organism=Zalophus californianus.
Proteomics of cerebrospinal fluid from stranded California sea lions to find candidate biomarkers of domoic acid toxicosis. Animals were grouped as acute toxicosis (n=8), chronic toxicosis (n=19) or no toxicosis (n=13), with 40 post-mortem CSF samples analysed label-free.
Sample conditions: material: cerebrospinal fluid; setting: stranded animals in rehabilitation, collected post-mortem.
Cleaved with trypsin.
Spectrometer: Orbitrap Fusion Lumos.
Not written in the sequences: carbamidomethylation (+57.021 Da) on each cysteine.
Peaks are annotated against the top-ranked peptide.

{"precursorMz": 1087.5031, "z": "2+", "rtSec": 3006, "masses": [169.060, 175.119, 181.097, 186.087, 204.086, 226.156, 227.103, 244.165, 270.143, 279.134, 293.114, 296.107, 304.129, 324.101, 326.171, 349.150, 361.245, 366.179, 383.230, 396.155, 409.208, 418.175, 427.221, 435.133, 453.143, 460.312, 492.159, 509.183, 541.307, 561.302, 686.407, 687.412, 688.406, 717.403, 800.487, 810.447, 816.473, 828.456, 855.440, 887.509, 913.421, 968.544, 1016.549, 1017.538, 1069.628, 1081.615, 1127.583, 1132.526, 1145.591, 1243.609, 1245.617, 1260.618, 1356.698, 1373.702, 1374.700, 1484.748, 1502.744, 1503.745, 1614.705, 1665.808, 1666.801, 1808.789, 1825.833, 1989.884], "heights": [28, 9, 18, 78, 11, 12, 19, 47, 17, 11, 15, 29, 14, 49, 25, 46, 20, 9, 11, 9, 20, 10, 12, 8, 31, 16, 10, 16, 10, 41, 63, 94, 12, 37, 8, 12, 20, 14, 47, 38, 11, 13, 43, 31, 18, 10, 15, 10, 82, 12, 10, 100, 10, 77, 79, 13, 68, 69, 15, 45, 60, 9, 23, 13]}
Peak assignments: y2 +PK (244.165), y5 +PGY (561.302), y6 +R (717.403), y7 +V (816.473), y8 +A (887.509), y9 +E (1016.549), y10 +E (1145.591), y11 +D (1260.618), y12 +L (1373.702), y13 +E (1502.744), y14 +Y (1665.808), y15 +C (1825.833), y15^2 (913.421), b2 +GQ (186.087), b3 +Y (349.150), b4 +C (509.183), y2-18 (226.156), y10-18 (1127.583), y13-18 (1484.748), b2-17 (169.060), b4-17 (492.159), internal YE (293.114), internal YC-28 (296.107), internal YC (324.101), internal CYE-18 (435.133), internal CYE (453.143), y12 13C (1374.700), y13 13C (1503.745), y14 13C (1666.801)
Suggested sequence: GQYCYELDEEAVRPGYPK (99%)
Modified residues: only the fixed ones | Calculated monoisotopic mass: 2172.9786 Da | Error: +6.0 ppm | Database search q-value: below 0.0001 | Observed mass: 2172.992 Da